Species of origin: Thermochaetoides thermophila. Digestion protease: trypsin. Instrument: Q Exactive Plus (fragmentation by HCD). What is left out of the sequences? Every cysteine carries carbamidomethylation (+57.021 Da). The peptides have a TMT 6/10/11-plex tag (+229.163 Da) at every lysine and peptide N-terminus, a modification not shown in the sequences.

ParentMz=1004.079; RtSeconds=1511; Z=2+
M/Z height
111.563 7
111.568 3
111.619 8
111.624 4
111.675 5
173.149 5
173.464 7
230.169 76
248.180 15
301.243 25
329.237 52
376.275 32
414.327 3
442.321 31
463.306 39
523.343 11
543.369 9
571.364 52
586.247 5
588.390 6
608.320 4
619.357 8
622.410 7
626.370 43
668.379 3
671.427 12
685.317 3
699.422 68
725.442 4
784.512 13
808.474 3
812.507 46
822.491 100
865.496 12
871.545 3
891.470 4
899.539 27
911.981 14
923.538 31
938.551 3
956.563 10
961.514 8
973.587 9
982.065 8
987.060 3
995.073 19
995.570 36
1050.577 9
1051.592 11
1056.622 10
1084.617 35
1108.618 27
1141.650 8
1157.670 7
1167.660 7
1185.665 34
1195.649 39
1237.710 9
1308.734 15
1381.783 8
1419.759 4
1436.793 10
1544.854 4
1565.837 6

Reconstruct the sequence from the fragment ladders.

Taking the precursor at m/z 1004.079 with its charge of 2+, we get a neutral mass of 2006.143 Da.

y ladder, read from the C-terminal end, beginning with water plus a proton (19.018):
y1 376.275: +357.257 = K(+229.16)
y2 463.306: +87.031 = S
y3 626.370: +163.064 = Y
y4 725.442: +99.072 = V
y5 822.491: +97.049 = P
y6 923.538: +101.047 = T
y7 1051.592: +128.054 = Q
y8 1108.618: +57.026 = G
y9 1195.649: +87.031 = S
y10 1308.734: +113.085 = L/I
y11 1436.793: +128.059 = Q
y12 1565.837: +129.044 = E
From the last y ion up to MH+: 441.31 = perhaps L/I + V, after taking off the terminal +229.16 (order unknown)

b series | from N-terminus | start H+ (1.007):
b1 329.237: +328.230 = V with the terminal +229.16
b2 442.321: +113.084 = L/I
b3 571.364: +129.043 = E
b4 699.422: +128.058 = Q
b5 812.507: +113.085 = L/I
b6 899.539: +87.032 = S
b7 956.563: +57.024 = G
b8 1084.617: +128.054 = Q
b9 1185.665: +101.048 = T
b11 1381.783: +196.118 = perhaps P + V (order unknown)
b12 1544.854: +163.071 = Y
End of the b ladder to MH+ - H2O: 444.29 = perhaps K(+229.16) + S (order unknown)

The peptide assignment is VLEQLSGQTPVYSK, for which the calculated mass is 2006.145 Da. Note that the steps do not separate L from I.

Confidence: almost certain, 99%
Explained peaks: 376.28 -> y1 +K; 463.31 -> y2 +S; 626.37 -> y3 +Y; 725.44 -> y4 +V; 822.49 -> y5 +P; 923.54 -> y6 +T; 1051.59 -> y7 +Q; 1108.62 -> y8 +G; 1195.65 -> y9 +S; 1308.73 -> y10 +L; 1436.79 -> y11 +Q; 1565.84 -> y12 +E; 329.24 -> b1 +V; 442.32 -> b2 +L; 571.36 -> b3 +E; 699.42 -> b4 +Q; 812.51 -> b5 +L; 899.54 -> b6 +S; 956.56 -> b7 +G; 1084.62 -> b8 +Q; 1185.67 -> b9 +T; 1381.78 -> b11 +PV; 1544.85 -> b12 +Y; 1419.76 -> y11-NH3; 938.55 -> b7-H2O; 1167.66 -> b9-H2O; 301.24 -> a1; 414.33 -> a2; 543.37 -> a3; 671.43 -> a4; 784.51 -> a5; 871.55 -> a6; 1056.62 -> a8; 1157.67 -> a9; 995.07 -> parent-H2O++; 995.57 -> parent-NH3++; 230.17 -> intact tag